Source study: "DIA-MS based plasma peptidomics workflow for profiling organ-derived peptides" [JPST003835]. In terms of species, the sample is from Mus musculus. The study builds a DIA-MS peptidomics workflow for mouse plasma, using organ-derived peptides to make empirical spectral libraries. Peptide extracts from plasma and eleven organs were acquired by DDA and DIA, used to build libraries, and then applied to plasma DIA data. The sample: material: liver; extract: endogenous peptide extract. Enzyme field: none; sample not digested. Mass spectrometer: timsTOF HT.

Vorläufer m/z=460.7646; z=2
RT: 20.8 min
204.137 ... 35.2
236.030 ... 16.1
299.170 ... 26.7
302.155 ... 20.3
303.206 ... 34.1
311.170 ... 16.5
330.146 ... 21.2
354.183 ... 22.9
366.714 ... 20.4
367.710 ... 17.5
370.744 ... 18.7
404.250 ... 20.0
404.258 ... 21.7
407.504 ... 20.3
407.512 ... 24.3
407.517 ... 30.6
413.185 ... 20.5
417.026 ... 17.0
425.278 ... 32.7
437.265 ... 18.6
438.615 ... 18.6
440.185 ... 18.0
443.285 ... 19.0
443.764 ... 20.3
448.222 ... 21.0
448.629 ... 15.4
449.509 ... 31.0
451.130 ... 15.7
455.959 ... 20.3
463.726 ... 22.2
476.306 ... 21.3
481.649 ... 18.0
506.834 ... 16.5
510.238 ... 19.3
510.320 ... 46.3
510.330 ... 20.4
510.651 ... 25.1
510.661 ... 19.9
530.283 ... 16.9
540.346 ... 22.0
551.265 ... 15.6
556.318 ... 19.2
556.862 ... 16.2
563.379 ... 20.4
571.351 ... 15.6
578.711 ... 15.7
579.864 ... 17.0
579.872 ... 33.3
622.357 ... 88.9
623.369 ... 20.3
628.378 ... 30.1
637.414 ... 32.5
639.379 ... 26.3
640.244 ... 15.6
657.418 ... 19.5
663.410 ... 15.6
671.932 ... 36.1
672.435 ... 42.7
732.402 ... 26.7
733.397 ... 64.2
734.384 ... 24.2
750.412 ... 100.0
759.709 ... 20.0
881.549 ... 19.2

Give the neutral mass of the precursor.
First m/z − 1.00728, then × 2: 919.515 Da.

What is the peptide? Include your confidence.
GIQAFTVGK
Match probability: 0.99
Other candidates: none

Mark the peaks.
204.137 = y2, 303.206 = y3, 404.250 = y4, 622.357 = y6, 750.412 = y7, 299.170 = b3, 732.402 = y7-H2O, 733.397 = y7-NH3, 448.222 = QAFT internal